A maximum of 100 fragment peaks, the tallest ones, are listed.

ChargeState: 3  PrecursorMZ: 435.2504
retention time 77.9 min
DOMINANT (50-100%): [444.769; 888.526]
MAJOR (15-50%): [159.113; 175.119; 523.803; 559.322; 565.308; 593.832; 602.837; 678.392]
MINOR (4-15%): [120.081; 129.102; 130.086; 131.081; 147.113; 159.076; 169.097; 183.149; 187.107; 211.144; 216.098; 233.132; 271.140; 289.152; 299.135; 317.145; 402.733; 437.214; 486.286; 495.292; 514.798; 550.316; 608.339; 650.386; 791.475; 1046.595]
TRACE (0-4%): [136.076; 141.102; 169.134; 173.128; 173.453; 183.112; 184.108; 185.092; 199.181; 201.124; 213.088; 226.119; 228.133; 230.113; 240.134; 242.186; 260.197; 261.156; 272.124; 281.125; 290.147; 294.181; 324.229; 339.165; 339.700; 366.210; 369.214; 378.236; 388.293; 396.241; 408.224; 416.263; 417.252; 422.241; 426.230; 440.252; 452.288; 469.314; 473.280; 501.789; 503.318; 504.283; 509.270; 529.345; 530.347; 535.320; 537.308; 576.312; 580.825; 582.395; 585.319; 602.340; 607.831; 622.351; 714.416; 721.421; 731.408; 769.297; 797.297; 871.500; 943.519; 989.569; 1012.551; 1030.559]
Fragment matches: 175.119: y1+, 290.147: y2+, 437.214: y3+, 565.308: y4+, 678.392: y5+, 339.700: y5++, 791.475: y6+, 396.241: y6++, 888.526: y7+, 444.769: y7++, 989.569: y8+, 495.292: y8++, 1046.595: y9+, 523.803: y9++, 559.322: y10++, 602.837: y11++, 187.107: b2+, 871.500: y7-NH3+, 486.286: y8-H2O++, 514.798: y9-H2O++, 550.316: y10-H2O++, 593.832: y11-H2O++, 169.097: b2-H2O+, 240.134: b3-H2O+, 608.339: b7-H2O+, 721.421: b8-H2O+, 159.113: a2+, 131.081: internal-SA-CO, 159.076: internal-SA, 183.149: internal-PL-CO, 211.144: internal-PL, 216.098: internal-SAG, 230.113: internal-AGT, 242.186: internal-IK, 317.145: internal-SAGT, 324.229: internal-PLI, 369.214: internal-GTPL, 504.283: internal-IKFD, 714.416: internal-PLIKFD, 120.081: Imm-F
Plausible peptides:
#1 VSAGTPLIKFDR	firm
PTMs: none | Elemental formula: C59H98N16O17 | Mass error: -0.2 ppm | Share of listed intensity explained: 80% | Source protein: PTS system trehalose-specific IIBC component (treP, C0CXU8) | Measured neutral mass: 1302.729 Da | Order taken from the database: none

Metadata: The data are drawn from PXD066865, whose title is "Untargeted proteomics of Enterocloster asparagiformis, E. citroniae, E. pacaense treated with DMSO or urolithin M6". Sample conditions: material: cell lysate; treatment: vehicle (DMSO); time: 4 h. The peptides result from digestion with trypsin. Recorded on Orbitrap Fusion.